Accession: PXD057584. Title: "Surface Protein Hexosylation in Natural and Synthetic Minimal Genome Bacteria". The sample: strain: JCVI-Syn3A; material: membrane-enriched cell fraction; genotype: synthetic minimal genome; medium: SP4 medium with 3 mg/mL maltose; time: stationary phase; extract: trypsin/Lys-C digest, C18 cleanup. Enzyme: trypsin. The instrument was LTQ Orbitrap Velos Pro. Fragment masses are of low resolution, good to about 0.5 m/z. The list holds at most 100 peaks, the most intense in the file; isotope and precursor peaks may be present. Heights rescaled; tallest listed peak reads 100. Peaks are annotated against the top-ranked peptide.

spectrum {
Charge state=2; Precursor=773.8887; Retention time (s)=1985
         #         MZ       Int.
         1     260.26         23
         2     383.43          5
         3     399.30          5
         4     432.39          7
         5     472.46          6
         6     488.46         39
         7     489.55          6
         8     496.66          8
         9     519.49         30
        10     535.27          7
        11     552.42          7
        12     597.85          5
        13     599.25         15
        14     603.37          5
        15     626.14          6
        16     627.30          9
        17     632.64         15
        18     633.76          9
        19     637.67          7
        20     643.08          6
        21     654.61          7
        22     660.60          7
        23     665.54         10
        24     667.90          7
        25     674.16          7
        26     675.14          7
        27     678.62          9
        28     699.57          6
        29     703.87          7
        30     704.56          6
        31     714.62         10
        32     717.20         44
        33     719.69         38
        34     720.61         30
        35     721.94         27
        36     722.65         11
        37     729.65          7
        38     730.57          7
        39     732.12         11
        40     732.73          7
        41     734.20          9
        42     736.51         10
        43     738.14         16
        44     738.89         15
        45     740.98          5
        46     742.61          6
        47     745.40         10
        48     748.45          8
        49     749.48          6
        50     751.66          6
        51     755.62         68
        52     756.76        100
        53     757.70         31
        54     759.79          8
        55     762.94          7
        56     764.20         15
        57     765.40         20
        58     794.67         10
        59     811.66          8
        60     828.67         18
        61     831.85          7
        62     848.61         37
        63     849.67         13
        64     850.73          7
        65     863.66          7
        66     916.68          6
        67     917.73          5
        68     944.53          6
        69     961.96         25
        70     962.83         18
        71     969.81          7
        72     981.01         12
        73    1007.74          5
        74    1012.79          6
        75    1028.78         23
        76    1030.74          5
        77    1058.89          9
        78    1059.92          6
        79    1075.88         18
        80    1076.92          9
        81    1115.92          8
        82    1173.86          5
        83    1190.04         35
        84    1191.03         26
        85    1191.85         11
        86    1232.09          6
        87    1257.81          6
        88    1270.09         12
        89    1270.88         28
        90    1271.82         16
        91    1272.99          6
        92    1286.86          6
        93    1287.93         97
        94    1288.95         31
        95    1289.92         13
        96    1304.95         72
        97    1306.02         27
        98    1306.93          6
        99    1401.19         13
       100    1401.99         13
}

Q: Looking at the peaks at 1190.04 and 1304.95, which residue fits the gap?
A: A gap of 114.91 fits aspartate (D), residue mass 115.03.

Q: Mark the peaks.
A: y(2) +LK 260.26 | y(4) +GD 432.39 | y(5) +S 519.49 | y(6) +L 632.64 | y(7) +S 719.69 | y(8) +E 848.61 | y(9) +I 961.96 | y(10) +N 1075.88 | y(11) +N 1190.04 | y(12) +D 1304.95 | y(13)^2 +K 717.20 | b(4) 472.46 | b(6) +NI 699.57 | b(7) +E 828.67 | b(9) +SL 1028.78 | b(10) +S 1115.92 | b(12) +GD 1287.93 | y(10)-NH3 1058.89 | y(12)-H2O 1286.86 | b(7)-NH3 811.66 | b(12)-NH3 1270.88 | y(8) isotope 849.67 | y(9) isotope 962.83 | y(10)-NH3 isotope 1059.92 | y(10) isotope 1076.92 | y(11) isotope 1191.03 | b(12)-NH3 isotope 1271.82 | b(12) isotope 1288.95 | y(12) isotope 1306.02

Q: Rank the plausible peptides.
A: NKDNNIESLSGDLK
P(correct): 99%

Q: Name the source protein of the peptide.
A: Prolipoprotein (TS59_0547, A0AAE2JTH7, Mycoplasma mycoides), residues 427 to 440.

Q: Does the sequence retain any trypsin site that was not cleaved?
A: The sequence shows 1: after K2.

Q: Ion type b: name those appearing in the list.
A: b4, b6, b7, b9, b10 and b12.